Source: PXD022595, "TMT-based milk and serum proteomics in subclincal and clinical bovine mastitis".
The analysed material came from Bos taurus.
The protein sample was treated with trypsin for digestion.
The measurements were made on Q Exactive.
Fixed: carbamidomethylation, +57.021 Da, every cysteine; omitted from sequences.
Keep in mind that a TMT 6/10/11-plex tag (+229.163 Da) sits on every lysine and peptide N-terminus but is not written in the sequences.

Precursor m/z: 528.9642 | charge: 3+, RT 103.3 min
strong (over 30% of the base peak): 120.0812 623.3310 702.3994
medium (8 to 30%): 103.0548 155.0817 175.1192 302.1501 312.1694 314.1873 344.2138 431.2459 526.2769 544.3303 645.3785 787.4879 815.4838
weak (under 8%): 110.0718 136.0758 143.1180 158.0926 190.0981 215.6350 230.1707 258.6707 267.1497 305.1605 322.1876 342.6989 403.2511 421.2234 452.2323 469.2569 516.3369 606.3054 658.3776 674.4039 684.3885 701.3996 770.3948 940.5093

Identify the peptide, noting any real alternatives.
NSLTGLFPGFFR [confident, 99%]

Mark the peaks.
| m/z | ion |
|---|---|
| 120.08 | immonium F |
| 623.33 | y5 |
| 702.40 | b5 |
| 431.25 | b2 |
| 526.28 | y4 |
| 815.48 | b6 |
| 312.17 | y5(2+) |
| 155.08 | internal PG |
| 175.12 | y1 |
| 645.38 | b4 |
| 302.15 | internal FPG |
| 544.33 | b3 |
| 787.49 | a6 |
| 344.21 | b1 |
| 230.17 | tag ion |
| 305.16 | y2-17 |
| 770.39 | y6 |
| 684.39 | b5-18 |
| 606.31 | y5-17 |
| 403.25 | a2 |
| 158.09 | y1-17 |
| 516.34 | a3 |
| 469.26 | y3 |
| 322.19 | y2 |
| 674.40 | a5 |
| 940.51 | y8 |
| 452.23 | y3-17 |

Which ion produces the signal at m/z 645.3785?
m/z 645.3785, ion b4, the first 4 residues (NSLT), charge 1+.

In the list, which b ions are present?
b1, b2, b3, b4, b5 and b6.

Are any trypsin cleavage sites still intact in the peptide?
Zero.